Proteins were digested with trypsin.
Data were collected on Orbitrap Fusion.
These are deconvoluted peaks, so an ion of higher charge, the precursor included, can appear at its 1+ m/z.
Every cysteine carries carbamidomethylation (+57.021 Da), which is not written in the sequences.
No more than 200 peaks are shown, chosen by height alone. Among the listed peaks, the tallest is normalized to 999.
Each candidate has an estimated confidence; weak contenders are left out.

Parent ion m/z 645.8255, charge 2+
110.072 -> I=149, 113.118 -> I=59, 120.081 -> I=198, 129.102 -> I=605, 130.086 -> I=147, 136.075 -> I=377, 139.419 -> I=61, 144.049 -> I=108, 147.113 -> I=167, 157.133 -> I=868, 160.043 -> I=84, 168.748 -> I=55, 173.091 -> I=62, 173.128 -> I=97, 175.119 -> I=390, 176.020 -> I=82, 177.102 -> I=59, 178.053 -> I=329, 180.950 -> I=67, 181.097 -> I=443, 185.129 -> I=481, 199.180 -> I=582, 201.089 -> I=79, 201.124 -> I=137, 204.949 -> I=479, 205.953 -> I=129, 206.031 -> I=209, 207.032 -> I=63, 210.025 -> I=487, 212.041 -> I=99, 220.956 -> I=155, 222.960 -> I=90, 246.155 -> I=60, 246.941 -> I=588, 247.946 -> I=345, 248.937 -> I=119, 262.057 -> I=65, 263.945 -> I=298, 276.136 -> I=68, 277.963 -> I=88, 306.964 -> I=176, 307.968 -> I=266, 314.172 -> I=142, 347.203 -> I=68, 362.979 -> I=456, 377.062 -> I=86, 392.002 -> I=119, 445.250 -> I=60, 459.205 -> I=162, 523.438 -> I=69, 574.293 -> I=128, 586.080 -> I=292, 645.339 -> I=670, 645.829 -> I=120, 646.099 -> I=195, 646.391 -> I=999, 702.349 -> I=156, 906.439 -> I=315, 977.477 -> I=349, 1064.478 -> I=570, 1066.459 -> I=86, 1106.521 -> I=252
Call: AIEAGFQEQAAR, probability 0.99
PTMs: none | Calculated monoisotopic mass: 1289.6364 Da | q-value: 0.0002 | Order not shown by the fragments: A1-I2, G5-F6, Q9-A10
Annotation: 120.081 imm(F), 157.133 a(2), 175.119 y(1), 185.129 b(2), 246.155 y(2), 276.136 internal-AGF, 314.172 b(3), 445.250 y(4), 574.293 y(5), 702.349 y(6), 906.439 y(8), 977.477 y(9), 1106.521 y(10)